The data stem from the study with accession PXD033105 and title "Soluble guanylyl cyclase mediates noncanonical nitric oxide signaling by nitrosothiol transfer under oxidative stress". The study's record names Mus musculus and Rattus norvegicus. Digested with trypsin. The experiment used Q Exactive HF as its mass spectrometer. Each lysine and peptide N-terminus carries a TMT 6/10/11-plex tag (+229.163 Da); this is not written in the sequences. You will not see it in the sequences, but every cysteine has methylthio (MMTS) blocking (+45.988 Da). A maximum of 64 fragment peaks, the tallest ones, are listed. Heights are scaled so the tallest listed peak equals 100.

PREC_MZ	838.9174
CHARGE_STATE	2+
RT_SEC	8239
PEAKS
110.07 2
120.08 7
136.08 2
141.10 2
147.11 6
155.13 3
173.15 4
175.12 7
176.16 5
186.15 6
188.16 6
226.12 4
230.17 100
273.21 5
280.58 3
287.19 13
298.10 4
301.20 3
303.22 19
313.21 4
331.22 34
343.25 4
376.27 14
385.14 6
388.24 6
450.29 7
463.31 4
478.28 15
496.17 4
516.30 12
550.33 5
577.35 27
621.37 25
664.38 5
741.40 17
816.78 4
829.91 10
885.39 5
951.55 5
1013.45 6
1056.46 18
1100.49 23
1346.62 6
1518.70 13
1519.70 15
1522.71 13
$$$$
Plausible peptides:
* TFVSGACDASSK (0.99)
PTMs: only the fixed ones | Formula: C65[13C]8H119N15[15N]2O23S2 | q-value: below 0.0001 | Observed mass: 1675.820 Da
Ion assignments: y1+ 376.27, y2+ 463.31, y3+ 550.33, y4+ 621.37, y6+ 885.39, y8+ 1013.45, y9+ 1100.49, y11+ 1346.62, b1+ 331.22, b2+ 478.28, b3+ 577.35, b4+ 664.38, b8+ 1056.46, a1+ 303.22, a2+ 450.29, prec-H2O++ 829.91, immonium F 120.08, intact tag 230.17